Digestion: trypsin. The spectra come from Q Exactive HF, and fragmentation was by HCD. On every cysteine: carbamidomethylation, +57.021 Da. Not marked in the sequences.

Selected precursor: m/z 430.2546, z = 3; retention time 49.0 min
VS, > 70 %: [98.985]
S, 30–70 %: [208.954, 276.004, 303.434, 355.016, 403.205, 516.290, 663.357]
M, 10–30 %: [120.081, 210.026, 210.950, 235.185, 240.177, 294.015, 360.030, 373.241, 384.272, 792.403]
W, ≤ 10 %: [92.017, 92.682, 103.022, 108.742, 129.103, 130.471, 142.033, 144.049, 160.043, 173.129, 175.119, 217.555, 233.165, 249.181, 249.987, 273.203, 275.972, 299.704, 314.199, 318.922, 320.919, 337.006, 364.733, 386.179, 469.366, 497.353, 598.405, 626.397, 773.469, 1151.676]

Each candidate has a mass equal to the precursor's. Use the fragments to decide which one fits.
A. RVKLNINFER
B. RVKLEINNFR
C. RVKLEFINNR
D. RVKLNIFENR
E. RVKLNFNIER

C = RVKLEFINNR. Ion types: b and y; matched: 5 for A, 7 for B, 10 for C, 5 for D and 5 for E.

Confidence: almost certain
Peak annotations: 175.119 (y1), 403.205 (y3), 516.290 (y4), 663.357 (y5), 792.403 (y6), 384.272 (b3), 497.353 (b4), 249.181 (b4(2+)), 626.397 (b5), 773.469 (b6), 386.179 (y3-NH3), 120.081 (b2-NH3(2+)), 240.177 (b4-H2O(2+)), 598.405 (a5)